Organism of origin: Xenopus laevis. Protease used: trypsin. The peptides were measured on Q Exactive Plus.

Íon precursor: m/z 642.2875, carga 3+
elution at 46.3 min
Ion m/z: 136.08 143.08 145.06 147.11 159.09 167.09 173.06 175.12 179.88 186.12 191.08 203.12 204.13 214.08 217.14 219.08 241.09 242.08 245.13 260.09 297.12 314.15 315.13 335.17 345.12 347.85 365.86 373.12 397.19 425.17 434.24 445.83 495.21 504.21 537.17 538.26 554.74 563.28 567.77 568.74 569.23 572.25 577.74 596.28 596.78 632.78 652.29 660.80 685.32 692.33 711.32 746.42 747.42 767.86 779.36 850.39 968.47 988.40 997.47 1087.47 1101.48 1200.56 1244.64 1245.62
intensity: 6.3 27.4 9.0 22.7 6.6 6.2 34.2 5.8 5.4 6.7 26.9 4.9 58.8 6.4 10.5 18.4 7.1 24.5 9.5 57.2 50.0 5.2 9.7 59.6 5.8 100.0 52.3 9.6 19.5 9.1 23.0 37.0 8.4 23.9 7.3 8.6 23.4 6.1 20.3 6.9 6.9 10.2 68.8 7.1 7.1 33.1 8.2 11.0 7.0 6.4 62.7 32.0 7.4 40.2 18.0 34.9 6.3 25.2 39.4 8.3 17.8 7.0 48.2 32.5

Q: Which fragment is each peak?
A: 147.11 [y1 +K], 204.13 [y2 +G], 335.17 [y3 +M], 434.24 [y4 +V], 563.28 [y5 +E], 692.33 [y6 +E], 779.36 [y7 +S], 850.39 [y8 +A], 997.47 [y9 +F], 567.77 [y10++ +H], 596.28 [y11++ +G], 660.80 [y12++ +E], 711.32 [y13++ +T], 767.86 [y14++ +I], 173.06 [b2 +GD], 260.09 [b3 +S], 504.21 [b5 +MI], 186.12 [y2-H2O], 242.08 [b3-H2O], 373.12 [b4-H2O], 145.06 [a2], 191.08 [int(SM-CO)], 217.14 [int(MI-CO)], 219.08 [int(SM)], 245.13 [int(MI)], 425.17 [int(TEGH)], 596.78 [y11++ 13C]

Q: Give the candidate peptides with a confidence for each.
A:
  GDSMITEGHFASEEVMGK - 0.99

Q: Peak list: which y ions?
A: y1, y2, y3, y4, y5, y6, y7, y8, y9, y10, y11, y12, y13 and y14.

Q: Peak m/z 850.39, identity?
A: The peak at m/z 850.39 is the ion y8, which here means the last 8 residues (ASEEVMGK), charge 1+.

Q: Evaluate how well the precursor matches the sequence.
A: The expected m/z is 642.2854, making the error +3.3 ppm.

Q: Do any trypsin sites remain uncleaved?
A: None present.